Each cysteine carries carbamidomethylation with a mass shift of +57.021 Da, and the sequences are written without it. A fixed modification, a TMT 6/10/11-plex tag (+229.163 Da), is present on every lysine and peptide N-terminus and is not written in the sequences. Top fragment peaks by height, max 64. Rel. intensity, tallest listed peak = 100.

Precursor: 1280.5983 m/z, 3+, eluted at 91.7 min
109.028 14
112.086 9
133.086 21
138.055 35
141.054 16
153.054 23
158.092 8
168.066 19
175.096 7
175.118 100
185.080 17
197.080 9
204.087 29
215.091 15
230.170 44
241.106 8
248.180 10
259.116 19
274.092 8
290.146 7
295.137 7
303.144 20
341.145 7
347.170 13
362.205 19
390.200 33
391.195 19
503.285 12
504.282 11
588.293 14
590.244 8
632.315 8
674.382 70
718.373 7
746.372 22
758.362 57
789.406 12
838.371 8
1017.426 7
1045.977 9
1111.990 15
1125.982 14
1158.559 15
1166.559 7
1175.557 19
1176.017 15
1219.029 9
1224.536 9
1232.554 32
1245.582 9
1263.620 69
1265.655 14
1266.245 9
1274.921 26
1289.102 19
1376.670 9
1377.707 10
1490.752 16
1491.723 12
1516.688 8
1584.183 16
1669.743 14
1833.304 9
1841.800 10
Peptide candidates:
1. CLGGEWSRPQDCISTNCVNLPTFEDAVLTDR | 0.90
Formula: C159[13C]4H256N45[15N]O55S3
Precursor mass error: -4.8 ppm
Intensity explained: 59%
Source protein: Complement factor H (CFH, Q28085)
Neutral mass: 3838.773 Da
Matched peaks: y1+ (175.118); y6+ (674.382); y11+ (1263.620); b11++ (758.362); whole tag (230.170); b1+ (390.200); b19++ (1232.554); precursor-NH3+++ (1274.921); b5+ (746.372); b20++ (1289.102); a1+ (362.205); y3+ (391.195); y13+ (1490.752); b8-NH3+ (1158.559); b8++ (588.293); b17++ (1125.982); y7+ (789.406); b2+ (503.285); y4+ (504.282); b16++ (1045.977); R-NH3 immonium (112.086); int PTFED (590.244); b12++ (838.371); y11++ (632.315); y1-NH3+ (158.092); y2+ (290.146); y10+ (1166.559); a5+ (718.373); int PQD (341.145)

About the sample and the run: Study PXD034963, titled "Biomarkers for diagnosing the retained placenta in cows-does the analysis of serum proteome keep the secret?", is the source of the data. Sample: Bos taurus. For digestion, trypsin was used. Recorded on Q Exactive.